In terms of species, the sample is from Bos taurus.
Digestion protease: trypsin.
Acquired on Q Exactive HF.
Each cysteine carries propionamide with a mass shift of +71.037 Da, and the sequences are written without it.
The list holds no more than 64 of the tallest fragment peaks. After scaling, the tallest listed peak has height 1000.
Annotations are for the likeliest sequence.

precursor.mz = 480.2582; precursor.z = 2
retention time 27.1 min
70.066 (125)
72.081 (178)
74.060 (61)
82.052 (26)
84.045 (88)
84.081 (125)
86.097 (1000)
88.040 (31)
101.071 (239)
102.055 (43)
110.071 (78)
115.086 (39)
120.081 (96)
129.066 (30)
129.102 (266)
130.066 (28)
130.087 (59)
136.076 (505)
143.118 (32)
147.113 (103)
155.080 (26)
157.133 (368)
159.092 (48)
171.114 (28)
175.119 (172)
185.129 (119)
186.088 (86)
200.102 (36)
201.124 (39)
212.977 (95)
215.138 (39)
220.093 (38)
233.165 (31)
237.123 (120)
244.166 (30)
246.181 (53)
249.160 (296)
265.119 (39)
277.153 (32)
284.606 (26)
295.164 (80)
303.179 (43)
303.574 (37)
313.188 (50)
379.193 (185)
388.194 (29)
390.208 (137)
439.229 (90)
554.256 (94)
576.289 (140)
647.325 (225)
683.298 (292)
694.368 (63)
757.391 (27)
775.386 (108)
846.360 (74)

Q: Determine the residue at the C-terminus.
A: Arginine, symbol R.

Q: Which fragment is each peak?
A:
84.045: imm Q-NH3
86.097: imm L/I
101.071: imm Q
157.133: a2
159.092: imm W
175.119: y1
185.129: b2
200.102: int(QA)
303.179: y2
313.188: b3
379.193: y6-H2O 2+
388.194: y6 2+
390.208: y3
576.289: y4
647.325: y5
775.386: y6

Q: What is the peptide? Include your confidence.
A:
1) ALQAWSQR	firm, 99%

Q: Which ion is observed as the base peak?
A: The identity of the m/z 86.097 peak is imm L/I: the immonium ion of leucine or isoleucine.

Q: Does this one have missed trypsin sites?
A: None.